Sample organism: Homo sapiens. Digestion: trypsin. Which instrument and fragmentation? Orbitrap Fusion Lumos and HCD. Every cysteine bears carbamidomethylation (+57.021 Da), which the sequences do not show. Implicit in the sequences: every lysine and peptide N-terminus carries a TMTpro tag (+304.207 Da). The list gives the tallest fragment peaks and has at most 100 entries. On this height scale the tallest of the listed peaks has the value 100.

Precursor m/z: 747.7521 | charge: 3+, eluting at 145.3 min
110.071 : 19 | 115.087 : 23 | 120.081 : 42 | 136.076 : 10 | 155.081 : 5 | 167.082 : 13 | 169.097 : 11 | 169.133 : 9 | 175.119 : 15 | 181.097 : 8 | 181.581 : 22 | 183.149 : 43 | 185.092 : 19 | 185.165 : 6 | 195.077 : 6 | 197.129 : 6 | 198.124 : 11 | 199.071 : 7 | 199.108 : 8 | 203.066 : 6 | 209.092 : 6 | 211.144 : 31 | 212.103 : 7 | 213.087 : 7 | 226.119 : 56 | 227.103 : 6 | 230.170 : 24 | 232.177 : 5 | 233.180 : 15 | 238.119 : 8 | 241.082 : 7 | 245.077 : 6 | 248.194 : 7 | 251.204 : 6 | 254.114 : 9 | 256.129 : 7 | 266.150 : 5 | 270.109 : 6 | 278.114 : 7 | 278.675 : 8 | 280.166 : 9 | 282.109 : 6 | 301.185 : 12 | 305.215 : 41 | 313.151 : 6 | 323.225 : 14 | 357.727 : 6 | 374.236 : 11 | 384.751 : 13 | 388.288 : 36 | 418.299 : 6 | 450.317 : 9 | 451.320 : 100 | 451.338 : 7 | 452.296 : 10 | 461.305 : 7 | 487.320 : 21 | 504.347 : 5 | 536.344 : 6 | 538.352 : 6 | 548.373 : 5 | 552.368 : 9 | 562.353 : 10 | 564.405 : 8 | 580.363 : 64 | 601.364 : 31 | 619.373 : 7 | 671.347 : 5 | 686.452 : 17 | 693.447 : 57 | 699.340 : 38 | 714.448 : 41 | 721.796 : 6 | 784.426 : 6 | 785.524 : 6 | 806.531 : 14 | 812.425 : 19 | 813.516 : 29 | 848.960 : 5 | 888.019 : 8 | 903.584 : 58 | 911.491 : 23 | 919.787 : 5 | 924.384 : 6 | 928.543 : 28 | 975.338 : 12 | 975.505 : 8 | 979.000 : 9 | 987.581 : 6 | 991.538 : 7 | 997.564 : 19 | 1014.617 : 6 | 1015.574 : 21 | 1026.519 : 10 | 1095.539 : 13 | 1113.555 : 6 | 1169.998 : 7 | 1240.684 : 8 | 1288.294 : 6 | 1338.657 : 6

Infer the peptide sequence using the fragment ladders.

The precursor is at m/z 747.7521, its charge is 3+, and its neutral mass is 2240.234 Da.

From a start of water plus a proton (19.018), the y ions read from the C-terminal end:
y1 451.320: +432.302 = K(+304.21)
y2 580.363: +129.043 = E
y3 693.447: +113.084 = L/I
y4 806.531: +113.084 = L/I
y5 903.584: +97.053 = P
Remaining mass between the last y ion and MH+: 1337.66 = residues not identified by this step

b ladder (N-terminus first), start = proton (1.007):
b 699.340: +698.333 = residues not identified by this step
b 812.425: +113.085 = L/I
b 911.491: +99.066 = V
b 1026.519: +115.028 = D
b 1113.555: +87.036 = S
b 1338.657: +225.102 = perhaps P + Q (order unknown)

Together the steps give [698.333]LVDS[225.102]PLLEK, with each open stretch written as its mass. L is written for L/I.

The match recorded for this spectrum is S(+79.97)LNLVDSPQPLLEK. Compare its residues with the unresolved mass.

698.333: (+304.21)-S(+79.97)LN, 698.332 by calculation
225.102: PQ, 225.111 by calculation
Calculated mass 2240.231 Da; observed 2240.234 Da.

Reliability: very high
Fragment ions: 167.08 -> internal SP-18; 183.15 -> internal PL-28; 185.09 -> internal SP; 198.12 -> internal PQ-28; 203.07 -> internal DS; 211.14 -> internal PL; 226.12 -> internal PQ; 305.22 -> tag ion; 313.15 -> internal SPQ; 451.32 -> y1; 452.30 -> y5^2; 487.32 -> b2-98; 562.35 -> y2-18; 580.36 -> y2; 601.36 -> b3-98; 671.35 -> a3; 693.45 -> y3; 699.34 -> b3; 714.45 -> b4-98; 784.43 -> a4; 806.53 -> y4; 812.43 -> b4; 813.52 -> b5-98; 903.58 -> y5; 911.49 -> b5; 928.54 -> b6-98; 1014.62 -> y6-17; 1015.57 -> b7-98; 1026.52 -> b6; 1095.54 -> b7-18; 1113.56 -> b7; 1240.68 -> b9-98; 1338.66 -> b9